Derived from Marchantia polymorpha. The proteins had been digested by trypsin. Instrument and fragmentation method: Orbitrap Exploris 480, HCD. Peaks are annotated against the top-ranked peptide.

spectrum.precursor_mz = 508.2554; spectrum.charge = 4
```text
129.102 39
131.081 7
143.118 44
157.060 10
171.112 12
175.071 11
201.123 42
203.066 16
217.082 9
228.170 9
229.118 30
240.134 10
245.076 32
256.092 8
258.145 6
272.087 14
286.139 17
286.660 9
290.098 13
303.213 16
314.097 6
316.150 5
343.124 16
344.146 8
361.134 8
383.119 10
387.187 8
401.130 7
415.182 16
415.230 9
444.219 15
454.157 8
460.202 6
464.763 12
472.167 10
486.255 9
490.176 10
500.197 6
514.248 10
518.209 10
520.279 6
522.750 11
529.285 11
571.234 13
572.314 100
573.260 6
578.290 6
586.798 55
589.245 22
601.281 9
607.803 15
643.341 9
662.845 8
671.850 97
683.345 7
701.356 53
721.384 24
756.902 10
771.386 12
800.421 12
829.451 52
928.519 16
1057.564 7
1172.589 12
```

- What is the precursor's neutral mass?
  It is 2028.992 Da, since (m/z − 1.00728) × 4 gives that value.

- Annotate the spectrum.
  303.213: y(2) +RK, 572.314: y(5) +PGD, 286.660: y(5)++, 701.356: y(6) +E, 829.451: y(7) +K, 415.230: y(7)++, 928.519: y(8) +V, 464.763: y(8)++, 1057.564: y(9) +E, 529.285: y(9)++, 1172.589: y(10) +D, 586.798: y(10)++, 643.341: y(11)++ +I, 671.850: y(12)++ +G, 721.384: y(13)++ +V, 756.902: y(14)++ +A, 800.421: y(15)++ +S, 229.118: b(2) +VE, 316.150: b(3) +S, 518.209: b(5) +DS, 589.245: b(6) +A, 129.102: y(1)-H2O, 683.345: y(6)-H2O, 520.279: y(9)-H2O++, 578.290: y(10)-NH3++, 662.845: y(12)-H2O++, 500.197: b(5)-H2O, 571.234: b(6)-H2O, 201.123: a(2), 143.118: internal AV-CO, 171.112: internal AV, 175.071: internal SD-CO, 203.066: internal SD, 217.082: internal ES, 228.170: internal VK, 240.134: internal KE-H2O, 245.076: internal DE, 258.145: internal KE, 272.087: internal SDS-H2O, 286.139: internal GID, 290.098: internal SDS, 344.146: internal DEV, 361.134: internal SDSA, 415.182: internal GIDE, 486.255: internal EVKE

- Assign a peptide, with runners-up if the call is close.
  1. VESDSAVGIDEVKEPGDRK - 0.99

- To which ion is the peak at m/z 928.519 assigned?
  m/z 928.519 represents y(8), namely the last 8 residues (VKEPGDRK), charge 1+.

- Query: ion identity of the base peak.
  m/z 572.314 = y(5); the last 5 residues (PGDRK), charge 1+.